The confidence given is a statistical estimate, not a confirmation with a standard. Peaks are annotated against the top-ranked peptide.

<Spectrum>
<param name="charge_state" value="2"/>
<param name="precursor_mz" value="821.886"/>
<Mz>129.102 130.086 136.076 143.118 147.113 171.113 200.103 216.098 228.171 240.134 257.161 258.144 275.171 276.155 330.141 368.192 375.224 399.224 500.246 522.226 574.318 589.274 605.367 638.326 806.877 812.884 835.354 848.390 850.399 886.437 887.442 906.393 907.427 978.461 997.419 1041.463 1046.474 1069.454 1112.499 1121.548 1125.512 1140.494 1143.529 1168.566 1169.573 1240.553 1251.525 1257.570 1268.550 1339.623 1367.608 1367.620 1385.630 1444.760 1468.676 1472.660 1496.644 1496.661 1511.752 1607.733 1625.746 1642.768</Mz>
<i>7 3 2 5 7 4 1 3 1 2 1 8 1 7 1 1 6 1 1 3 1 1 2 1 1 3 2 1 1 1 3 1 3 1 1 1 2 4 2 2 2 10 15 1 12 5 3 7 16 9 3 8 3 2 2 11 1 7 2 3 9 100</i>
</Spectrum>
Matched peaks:
ion	m/z
y(1)-H2O	129.10
y(1)-NH3	130.09
imm Y	136.08
a(2)	143.12
y(1)	147.11
b(2)	171.11
int AQ	200.10
int SQ	216.10
b(3)-H2O	240.13
b(3)	258.14
y(2)	276.16
int SQN	330.14
b(4)-H2O	368.19
y(3)	375.22
b(5)	500.25
y(5)	574.32
p-H2O++	812.88
b(8)	835.35
b(9)	906.39
a(10)	1041.46
y(9)	1046.47
b(10)	1069.45
a(11)	1112.50
y(10)-H2O	1125.51
b(11)	1140.49
y(10)	1143.53
y(11)-NH3	1240.55
b(12)-NH3	1251.53
y(11)	1257.57
b(12)	1268.55
a(13)	1339.62
b(13)	1367.62
y(12)	1385.63
a(14)	1468.68
y(13)	1472.66
b(14)	1496.66
p	1642.77
Proposed peptides:
#1 GLSQNPSEAYAQVEK and a sodium ion in place of a proton (+21.982 Da), position not fixed by the fragments (confidence 0.90)
Source protein: A-type ATP synthase subunit I (NCAV_0070, A0A2K5ANQ4); Position in protein: 220-234; Protein's organism: Candidatus Nitrosocaldus; Measured neutral mass: 1641.757 Da

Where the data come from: The sample originates from Candidatus Nitrosocaldus cavascurensis. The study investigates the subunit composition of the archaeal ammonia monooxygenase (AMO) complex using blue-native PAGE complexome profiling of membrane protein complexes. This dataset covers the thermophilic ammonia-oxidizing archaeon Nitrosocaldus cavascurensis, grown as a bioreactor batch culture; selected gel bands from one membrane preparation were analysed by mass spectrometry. Sample conditions: material: cell membrane fraction; medium: freshwater medium with 1 mM ammonium chloride and 1 mM pyruvate; setting: bioreactor batch culture at 68 °C, pH 7.0; extract: n-dodecyl-beta-D-maltoside solubilized membrane proteins, blue-native PAGE gel bands. Digested with trypsin. Tandem mass spectra were obtained on Q Exactive HF. Multiply charged fragments may be listed at their singly charged m/z, since the data were charge-deconvoluted.